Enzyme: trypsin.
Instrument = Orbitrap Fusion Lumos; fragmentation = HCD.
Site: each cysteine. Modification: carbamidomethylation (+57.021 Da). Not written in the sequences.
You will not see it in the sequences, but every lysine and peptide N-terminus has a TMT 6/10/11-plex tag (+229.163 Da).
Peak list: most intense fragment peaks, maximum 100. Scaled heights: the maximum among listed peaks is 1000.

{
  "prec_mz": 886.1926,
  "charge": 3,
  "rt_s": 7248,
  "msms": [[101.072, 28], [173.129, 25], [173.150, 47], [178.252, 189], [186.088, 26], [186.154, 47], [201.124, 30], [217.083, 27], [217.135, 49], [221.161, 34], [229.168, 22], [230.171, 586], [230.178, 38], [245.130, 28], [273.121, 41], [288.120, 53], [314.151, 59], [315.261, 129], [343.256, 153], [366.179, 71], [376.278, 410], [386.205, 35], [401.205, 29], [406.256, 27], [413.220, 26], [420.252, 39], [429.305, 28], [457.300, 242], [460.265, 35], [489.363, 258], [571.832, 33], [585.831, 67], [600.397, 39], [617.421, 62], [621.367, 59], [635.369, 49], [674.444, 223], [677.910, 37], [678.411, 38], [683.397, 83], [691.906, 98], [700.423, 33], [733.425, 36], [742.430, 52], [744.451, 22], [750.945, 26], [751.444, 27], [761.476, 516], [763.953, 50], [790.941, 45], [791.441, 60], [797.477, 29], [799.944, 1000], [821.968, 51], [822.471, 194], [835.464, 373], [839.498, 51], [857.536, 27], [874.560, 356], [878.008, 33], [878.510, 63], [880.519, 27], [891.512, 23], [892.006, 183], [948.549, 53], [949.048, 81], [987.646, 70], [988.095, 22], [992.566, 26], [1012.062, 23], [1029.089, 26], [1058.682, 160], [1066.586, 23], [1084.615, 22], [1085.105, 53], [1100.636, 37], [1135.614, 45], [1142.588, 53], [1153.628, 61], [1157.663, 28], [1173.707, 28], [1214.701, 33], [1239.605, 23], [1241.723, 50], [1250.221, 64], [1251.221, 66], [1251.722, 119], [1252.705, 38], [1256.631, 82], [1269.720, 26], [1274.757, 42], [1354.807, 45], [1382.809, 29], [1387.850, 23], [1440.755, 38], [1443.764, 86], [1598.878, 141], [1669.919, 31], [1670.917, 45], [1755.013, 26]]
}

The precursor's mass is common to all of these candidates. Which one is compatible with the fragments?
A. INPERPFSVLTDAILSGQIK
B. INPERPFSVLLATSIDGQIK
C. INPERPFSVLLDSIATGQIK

A fits best.

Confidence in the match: firm
Fragment matches: b12++ at 799.944, whole tag at 230.171, y5 at 761.476, y1 at 376.278, b13++ at 835.464, y6 at 874.560, y2 at 489.363, b2 at 457.300, y4 at 674.444, b5-NH3 at 822.471, b14++ at 892.006, y8 at 1058.682, b1 at 343.256, b12 at 1598.878, a1 at 315.261, b9-H2O at 1251.722, b10++ at 691.906, b4 at 683.397, b15++ 13C at 949.048, y7 at 987.646, b8++ at 585.831, y3 at 617.421, b8-NH3 at 1153.628, b12-H2O++ 13C at 791.441, b15++ at 948.549, int(TDA) at 288.120, b11++ at 742.430, b5 at 839.498, a9 at 1241.723, int(PF-CO) at 217.135, b9++ at 635.369, a10 at 1354.807, b13 13C at 1670.917, b12-H2O++ at 790.941, y10 at 1274.757, int(SGQ) at 273.121, b5++ at 420.252, y3-NH3 at 600.397, b9-NH3 at 1252.705, y18++ at 1100.636, b11-H2O++ at 733.425, int(LSGQ) at 386.205, b6-NH3++ at 460.265, b13 at 1669.919, int(LS) at 201.124, int(LTDA) at 401.205, b10 at 1382.809, Q immonium at 101.072, a2 at 429.305, y19++ at 1157.663, y9 at 1173.707, int(PF) at 245.130, precursor-NH3+++ at 880.519, y6-NH3 at 857.536, int(TD) at 217.083, b9 at 1269.720, int(GQ) at 186.088, int(LS-CO) at 173.129, b17-NH3++ at 1012.062, b7-NH3 at 1066.586, y11 at 1387.850, b18++ at 1084.615, y5-NH3 at 744.451